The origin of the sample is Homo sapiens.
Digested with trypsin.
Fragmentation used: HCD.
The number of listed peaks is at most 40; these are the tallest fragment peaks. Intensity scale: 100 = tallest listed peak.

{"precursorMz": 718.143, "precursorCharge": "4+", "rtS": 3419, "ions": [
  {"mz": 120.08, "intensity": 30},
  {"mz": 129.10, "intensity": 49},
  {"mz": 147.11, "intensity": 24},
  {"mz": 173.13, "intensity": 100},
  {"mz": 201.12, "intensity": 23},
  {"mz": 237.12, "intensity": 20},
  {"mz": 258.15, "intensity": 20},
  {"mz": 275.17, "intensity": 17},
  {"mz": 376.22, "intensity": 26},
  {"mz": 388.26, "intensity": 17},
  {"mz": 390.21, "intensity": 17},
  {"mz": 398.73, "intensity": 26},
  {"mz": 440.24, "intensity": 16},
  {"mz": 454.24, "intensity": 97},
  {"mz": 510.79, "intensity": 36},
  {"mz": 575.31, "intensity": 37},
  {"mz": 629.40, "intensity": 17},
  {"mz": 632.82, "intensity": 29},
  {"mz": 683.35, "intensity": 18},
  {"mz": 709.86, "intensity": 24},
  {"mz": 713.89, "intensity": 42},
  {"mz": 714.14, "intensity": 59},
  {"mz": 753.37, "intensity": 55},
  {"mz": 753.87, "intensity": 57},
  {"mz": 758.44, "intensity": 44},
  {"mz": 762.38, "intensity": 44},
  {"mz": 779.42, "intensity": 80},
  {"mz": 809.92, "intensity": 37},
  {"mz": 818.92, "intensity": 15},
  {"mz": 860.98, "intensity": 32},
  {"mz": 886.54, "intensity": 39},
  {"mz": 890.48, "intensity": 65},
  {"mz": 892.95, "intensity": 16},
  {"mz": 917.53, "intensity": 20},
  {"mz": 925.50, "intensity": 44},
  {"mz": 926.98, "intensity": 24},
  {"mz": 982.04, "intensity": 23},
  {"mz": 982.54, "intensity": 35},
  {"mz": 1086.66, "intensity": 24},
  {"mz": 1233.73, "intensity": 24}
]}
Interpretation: SLGERVHQLEDTASIFSLKEIQLQK, probability 99%
Modified residues: none | Calculated monoisotopic mass: 2868.5345 Da | Share of listed intensity explained: 87% | Source protein: Cyclin-dependent kinase 18 (CDK18, Q07002) | Position in protein: 427-451 | Taxon: Homo sapiens | Measured neutral mass: 2868.543 Da | Order taken from the database: S1-L2, E4-H7, A13-S14, S17-L18, I21-Q22
Fragment annotation: {"120.08": "Imm-F", "129.10": "y(1)-H2O", "147.11": "y(1)", "173.13": "a(2)", "201.12": "b(2)", "258.15": "b(3)", "275.17": "y(2)", "388.26": "y(3)", "390.21": "b(7)++", "454.24": "b(8)++", "510.79": "b(9)++", "575.31": "b(10)++", "629.40": "y(5)", "632.82": "b(11)++", "683.35": "b(12)++", "709.86": "b(13)-H2O++", "713.89": "prec-NH3++++", "714.14": "prec-NH3++++ iso1", "753.87": "b(14)-NH3++", "758.44": "y(6)", "762.38": "b(14)++", "779.42": "b(7)", "809.92": "b(15)-H2O++", "818.92": "b(15)++", "860.98": "y(15)++", "886.54": "y(7)", "890.48": "y(23)+++", "925.50": "y(16)++", "926.98": "b(17)-H2O++", "982.04": "y(17)++", "982.54": "y(17)++ iso1", "1086.66": "y(9)", "1233.73": "y(10)"}